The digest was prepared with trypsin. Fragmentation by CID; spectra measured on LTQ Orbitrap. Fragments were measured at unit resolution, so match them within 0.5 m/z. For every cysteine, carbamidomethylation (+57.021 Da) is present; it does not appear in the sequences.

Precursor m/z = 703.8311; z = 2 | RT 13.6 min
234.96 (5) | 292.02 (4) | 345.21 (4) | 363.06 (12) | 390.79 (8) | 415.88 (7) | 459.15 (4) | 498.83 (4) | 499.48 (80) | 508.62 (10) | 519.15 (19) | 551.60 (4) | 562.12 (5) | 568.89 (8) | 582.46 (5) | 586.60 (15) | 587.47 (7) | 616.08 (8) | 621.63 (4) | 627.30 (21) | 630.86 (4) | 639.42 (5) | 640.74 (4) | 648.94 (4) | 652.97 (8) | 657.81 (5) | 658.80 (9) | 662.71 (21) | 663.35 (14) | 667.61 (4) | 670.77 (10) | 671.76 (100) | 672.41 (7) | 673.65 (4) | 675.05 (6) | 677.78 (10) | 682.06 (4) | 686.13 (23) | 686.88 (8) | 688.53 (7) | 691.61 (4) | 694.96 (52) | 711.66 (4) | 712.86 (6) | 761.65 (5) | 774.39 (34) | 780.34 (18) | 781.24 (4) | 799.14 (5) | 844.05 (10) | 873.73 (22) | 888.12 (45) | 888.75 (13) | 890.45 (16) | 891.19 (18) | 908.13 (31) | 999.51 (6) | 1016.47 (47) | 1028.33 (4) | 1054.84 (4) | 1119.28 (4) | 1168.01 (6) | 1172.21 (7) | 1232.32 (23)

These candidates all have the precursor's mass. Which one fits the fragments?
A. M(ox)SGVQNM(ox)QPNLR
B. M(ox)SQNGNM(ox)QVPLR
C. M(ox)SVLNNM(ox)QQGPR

Answer: A
Compare the matched b and y ions: 16 for A, 7 for B and 5 for C.

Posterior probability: 99%
Explained peaks: 234.96 b2; 292.02 b3; 363.06 a4; 499.48 y4; 508.62 y8++; 519.15 b5; 616.08 b6-NH3; 627.30 y5; 694.96 precursor-H2O++; 774.39 y6; 780.34 b7; 781.24 b7 isotope; 888.12 y7; 890.45 b8-H2O; 891.19 b8-NH3; 908.13 b8; 999.51 y8-NH3; 1016.47 y8; 1119.28 b10; 1232.32 b11